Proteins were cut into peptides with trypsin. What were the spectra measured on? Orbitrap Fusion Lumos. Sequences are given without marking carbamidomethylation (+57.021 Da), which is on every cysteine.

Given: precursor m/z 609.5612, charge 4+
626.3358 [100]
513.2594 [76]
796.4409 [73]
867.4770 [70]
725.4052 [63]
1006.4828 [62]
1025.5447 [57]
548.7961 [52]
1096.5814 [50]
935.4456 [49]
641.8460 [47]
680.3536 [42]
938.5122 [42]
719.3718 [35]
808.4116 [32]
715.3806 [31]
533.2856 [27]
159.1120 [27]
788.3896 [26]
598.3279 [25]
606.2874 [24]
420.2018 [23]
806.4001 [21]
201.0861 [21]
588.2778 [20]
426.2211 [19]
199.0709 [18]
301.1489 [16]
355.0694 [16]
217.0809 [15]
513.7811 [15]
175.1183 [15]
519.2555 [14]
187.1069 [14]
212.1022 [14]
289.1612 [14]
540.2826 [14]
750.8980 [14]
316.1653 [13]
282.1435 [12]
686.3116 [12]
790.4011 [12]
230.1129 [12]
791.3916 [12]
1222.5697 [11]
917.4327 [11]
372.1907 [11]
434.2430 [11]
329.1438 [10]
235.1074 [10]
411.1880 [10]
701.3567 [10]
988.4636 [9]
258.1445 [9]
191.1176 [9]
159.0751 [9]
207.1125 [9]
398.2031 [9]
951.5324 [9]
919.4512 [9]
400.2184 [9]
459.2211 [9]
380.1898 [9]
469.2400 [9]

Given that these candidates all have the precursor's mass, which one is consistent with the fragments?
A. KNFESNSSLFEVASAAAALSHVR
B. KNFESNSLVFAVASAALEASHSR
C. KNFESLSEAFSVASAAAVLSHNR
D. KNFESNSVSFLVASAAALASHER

C, namely KNFESLSEAFSVASAAAVLSHNR. Totals of matched b and y ions: 4 for A, 5 for B, 22 for C and 4 for D.

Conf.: 99%
Ions assigned:
m/z 159.0751: int(AS)
m/z 159.1120: int(SV-CO)
m/z 175.1183: y1
m/z 187.1069: int(SV)
m/z 199.0709: int(ES-H2O)
m/z 201.0861: int(EA)
m/z 207.1125: int(FS-CO)
m/z 212.1022: int(ASA-H2O)
m/z 217.0809: int(ES)
m/z 230.1129: int(ASA)
m/z 235.1074: int(FS)
m/z 258.1445: int(SVA)
m/z 289.1612: y2
m/z 301.1489: int(ASAA)
m/z 426.2211: y3
m/z 434.2430: y8++
m/z 459.2211: b8-H2O++
m/z 519.2555: b4
m/z 540.2826: y11-NH3++
m/z 548.7961: y11++
m/z 588.2778: b5-H2O
m/z 598.3279: y12++
m/z 606.2874: b5
m/z 626.3358: y5
m/z 641.8460: y13++
m/z 701.3567: b6-H2O
m/z 715.3806: y14++
m/z 719.3718: b6
m/z 725.4052: y6
m/z 750.8980: y15++
m/z 788.3896: b7-H2O
m/z 796.4409: y7
m/z 806.4001: b7
m/z 867.4770: y8
m/z 917.4327: b8-H2O
m/z 935.4456: b8
m/z 938.5122: y9
m/z 988.4636: b9-H2O
m/z 1006.4828: b9
m/z 1025.5447: y10
m/z 1096.5814: y11
m/z 1222.5697: b11-H2O